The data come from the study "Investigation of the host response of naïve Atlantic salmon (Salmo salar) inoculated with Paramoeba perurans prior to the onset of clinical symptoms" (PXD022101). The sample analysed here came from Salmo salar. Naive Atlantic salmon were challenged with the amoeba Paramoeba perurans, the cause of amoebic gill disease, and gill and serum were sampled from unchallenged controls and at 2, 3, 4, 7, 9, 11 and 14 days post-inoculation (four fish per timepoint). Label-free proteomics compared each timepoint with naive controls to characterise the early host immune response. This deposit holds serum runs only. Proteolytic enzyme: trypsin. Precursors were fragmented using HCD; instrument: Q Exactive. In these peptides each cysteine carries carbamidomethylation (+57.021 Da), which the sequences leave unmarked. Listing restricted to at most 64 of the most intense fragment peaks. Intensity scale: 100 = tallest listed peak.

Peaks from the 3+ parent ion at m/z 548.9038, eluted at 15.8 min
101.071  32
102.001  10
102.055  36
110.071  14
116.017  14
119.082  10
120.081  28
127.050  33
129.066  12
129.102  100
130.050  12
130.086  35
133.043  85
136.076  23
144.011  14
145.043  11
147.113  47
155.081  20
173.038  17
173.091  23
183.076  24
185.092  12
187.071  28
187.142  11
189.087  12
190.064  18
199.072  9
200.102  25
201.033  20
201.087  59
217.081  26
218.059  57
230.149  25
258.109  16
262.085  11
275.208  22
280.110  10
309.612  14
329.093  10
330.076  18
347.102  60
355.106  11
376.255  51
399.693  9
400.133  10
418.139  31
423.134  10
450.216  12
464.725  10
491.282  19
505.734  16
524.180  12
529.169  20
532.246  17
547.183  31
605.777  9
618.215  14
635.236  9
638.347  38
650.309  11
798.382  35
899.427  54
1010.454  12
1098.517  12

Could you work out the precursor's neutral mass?
In daltons, 1643.690, from (m/z − 1.00728) × 3.

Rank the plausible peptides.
{"CGEAEAQTCFDTKK": "99%"}

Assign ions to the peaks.
101.071 imm Q; 102.055 imm E; 120.081 imm F; 129.102 y1-H2O; 130.086 y1-NH3; 133.043 a1; 147.113 y1; 173.091 int(EA-CO); 183.076 int(EA-H2O); 187.071 int(GE); 189.087 int(DT-CO); 190.064 a2; 199.072 int(DT-H2O); 200.102 int(AQ); 201.087 int(EA); 217.081 int(DT); 218.059 b2; 230.149 int(TK); 258.109 int(GEA); 262.085 int(TC); 275.208 y2; 329.093 b3-H2O; 347.102 b3; 376.255 y3; 399.693 y6++; 400.133 b4-H2O; 418.139 b4; 423.134 int(CFD); 450.216 y7++; 491.282 y4; 505.734 y8-NH3++; 524.180 int(TCFD); 529.169 b5-H2O; 547.183 b5; 605.777 y10-NH3++; 618.215 b6; 638.347 y5; 798.382 y6; 899.427 y7; 1010.454 y8-NH3; 1098.517 y9

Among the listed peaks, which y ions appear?
y1, y2, y3, y4, y5, y6, y7 and y9.

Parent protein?
Albumin 1 (alb1, P21848), residues 187 to 200; the same sequence is also encoded elsewhere (other genes: 1).

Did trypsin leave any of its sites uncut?
Missed cleavages: 1; C-terminal to K13.